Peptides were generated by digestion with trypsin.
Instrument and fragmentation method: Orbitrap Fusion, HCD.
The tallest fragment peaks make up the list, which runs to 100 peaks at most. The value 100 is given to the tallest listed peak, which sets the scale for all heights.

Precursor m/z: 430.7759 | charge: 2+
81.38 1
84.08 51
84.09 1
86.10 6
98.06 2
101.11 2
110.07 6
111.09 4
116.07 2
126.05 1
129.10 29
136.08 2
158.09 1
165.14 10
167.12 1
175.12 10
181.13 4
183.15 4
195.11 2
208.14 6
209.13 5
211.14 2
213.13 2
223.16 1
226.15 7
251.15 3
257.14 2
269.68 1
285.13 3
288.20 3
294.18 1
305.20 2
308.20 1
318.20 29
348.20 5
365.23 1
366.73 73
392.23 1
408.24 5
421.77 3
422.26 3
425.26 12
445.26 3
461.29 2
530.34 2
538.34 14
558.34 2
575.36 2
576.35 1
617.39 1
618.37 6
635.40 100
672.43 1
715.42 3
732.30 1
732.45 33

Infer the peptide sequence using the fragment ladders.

A neutral mass of 859.537 Da follows from the precursor at m/z 430.7759 with charge 2+.

From a start of water plus a proton (19.018), the y ions read from the C-terminal end:
y1 175.12: +156.10 = R
y2 288.20: +113.08 = L/I
y3 425.26: +137.06 = H
y4 538.34: +113.08 = L/I
y5 635.40: +97.06 = P
y6 732.45: +97.05 = P
How far from the last y ion to MH+? 128.09 = K

Peptide matched to the spectrum: KPPLHIR, computed mass 859.539 Da. The steps do not tell L from I, so the letters chosen there are not shown by the ladders.

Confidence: confident
Assignments:
84.08 imm(K-NH3)
86.10 imm(L/I)
101.11 a(1)
110.07 imm(H)
158.09 y(1)-NH3
167.12 PP-CO internal
175.12 y(1)
183.15 PL-CO internal
195.11 PP internal
208.14 b(2)-H2O
209.13 b(2)-NH3
211.14 PL internal
223.16 LH-CO internal
226.15 b(2)
251.15 LH internal
269.68 y(4)^2
288.20 y(2)
305.20 b(3)-H2O
308.20 PPL internal
318.20 y(5)^2
348.20 PLH internal
366.73 y(6)^2
408.24 y(3)-NH3
421.77 prec-H2O^2
422.26 prec-NH3^2
425.26 y(3)
445.26 PPLH internal
461.29 PLHI internal
538.34 y(4)
558.34 PPLHI internal
618.37 y(5)-NH3
635.40 y(5)
715.42 y(6)-NH3
732.45 y(6)